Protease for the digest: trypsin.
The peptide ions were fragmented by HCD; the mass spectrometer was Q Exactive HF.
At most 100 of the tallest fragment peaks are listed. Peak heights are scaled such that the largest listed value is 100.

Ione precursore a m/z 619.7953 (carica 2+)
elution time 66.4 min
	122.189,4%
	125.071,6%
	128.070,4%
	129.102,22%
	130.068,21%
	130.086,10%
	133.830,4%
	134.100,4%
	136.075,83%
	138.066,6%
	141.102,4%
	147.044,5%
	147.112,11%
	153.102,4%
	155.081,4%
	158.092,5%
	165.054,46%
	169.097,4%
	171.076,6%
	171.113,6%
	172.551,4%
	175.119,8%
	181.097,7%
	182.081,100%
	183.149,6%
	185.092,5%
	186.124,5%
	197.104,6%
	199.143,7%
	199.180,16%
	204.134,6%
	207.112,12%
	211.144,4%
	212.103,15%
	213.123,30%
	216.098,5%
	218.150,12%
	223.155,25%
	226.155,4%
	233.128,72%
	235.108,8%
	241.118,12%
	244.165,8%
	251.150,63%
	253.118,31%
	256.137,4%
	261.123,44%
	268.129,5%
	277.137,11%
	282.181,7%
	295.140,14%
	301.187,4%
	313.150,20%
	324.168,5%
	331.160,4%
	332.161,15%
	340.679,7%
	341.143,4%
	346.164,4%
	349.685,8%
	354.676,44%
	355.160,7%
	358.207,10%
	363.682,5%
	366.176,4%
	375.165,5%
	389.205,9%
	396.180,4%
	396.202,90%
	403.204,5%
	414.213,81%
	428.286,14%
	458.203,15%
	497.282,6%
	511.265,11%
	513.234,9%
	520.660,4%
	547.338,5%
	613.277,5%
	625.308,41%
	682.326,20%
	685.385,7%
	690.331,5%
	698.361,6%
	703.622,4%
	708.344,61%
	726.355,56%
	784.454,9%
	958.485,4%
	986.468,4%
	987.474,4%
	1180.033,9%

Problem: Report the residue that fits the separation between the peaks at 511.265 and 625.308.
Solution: It works out to 114.043, which fits asparagine (N) (residue mass 114.043).

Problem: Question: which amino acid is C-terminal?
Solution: It is tyrosine (Y).

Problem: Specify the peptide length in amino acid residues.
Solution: 10 residues in total.

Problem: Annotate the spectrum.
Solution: 136.075 Imm-Y, 182.081 y1, 212.103 int(PN), 216.098 int(NT), 223.155 a2, 233.128 int(YP-CO), 235.108 y2-H2O, 251.150 b2, 253.118 y2, 261.123 int(YP), 295.140 int(PNT-H2O), 313.150 int(PNT), 332.161 int(PYA), 354.676 b6-H2O(2+), 363.682 b6(2+), 375.165 int(YPN), 396.202 b3-H2O, 403.204 b7-H2O(2+), 414.213 b3, 511.265 b4, 513.234 y4, 625.308 b5, 698.361 a6, 708.344 b6-H2O, 726.355 b6, 986.468 b8, 987.474 b8 iso1

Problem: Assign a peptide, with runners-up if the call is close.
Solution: HLYPNTPYAY (very high)

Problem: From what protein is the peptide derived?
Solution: DNA repair nuclease/redox regulator APEX1 (APEX1, P27695), residues 255 to 264.

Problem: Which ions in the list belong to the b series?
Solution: b2, b3, b4, b5, b6 and b8.

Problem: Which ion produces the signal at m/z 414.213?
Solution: The signal at m/z 414.213 corresponds to b3, namely the first 3 residues (HLY), charge 1+.